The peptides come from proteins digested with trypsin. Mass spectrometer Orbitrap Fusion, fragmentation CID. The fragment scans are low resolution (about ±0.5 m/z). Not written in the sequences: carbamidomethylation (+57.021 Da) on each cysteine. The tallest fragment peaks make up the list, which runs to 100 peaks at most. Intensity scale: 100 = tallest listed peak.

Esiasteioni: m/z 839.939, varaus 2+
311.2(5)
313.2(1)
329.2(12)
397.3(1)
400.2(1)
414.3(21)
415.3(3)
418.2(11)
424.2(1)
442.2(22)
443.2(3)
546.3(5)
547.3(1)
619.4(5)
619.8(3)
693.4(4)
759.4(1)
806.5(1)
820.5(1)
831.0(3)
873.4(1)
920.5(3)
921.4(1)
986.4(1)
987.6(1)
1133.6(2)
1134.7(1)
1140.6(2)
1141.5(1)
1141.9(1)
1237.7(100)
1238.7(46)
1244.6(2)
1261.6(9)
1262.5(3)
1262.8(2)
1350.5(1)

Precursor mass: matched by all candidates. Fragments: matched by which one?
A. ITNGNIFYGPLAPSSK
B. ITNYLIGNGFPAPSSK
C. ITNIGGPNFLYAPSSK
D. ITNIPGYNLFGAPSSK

D

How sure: confident
Assignments: {"311.2": "b3-H2O", "329.2": "b3", "414.3": "a4", "418.2": "y4", "424.2": "b4-H2O", "442.2": "b4", "443.2": "b4 13C", "546.3": "y6", "547.3": "y6 13C", "619.4": "y12++", "693.4": "y7", "759.4": "b7", "831.0": "precursor-H2O++", "873.4": "b8", "920.5": "y9", "921.4": "y9 13C", "1133.6": "b10", "1134.7": "b10 13C", "1140.6": "y11", "1141.5": "y11 13C", "1237.7": "y12", "1238.7": "y12 13C", "1244.6": "b12-NH3", "1261.6": "b12", "1262.5": "b12 13C"}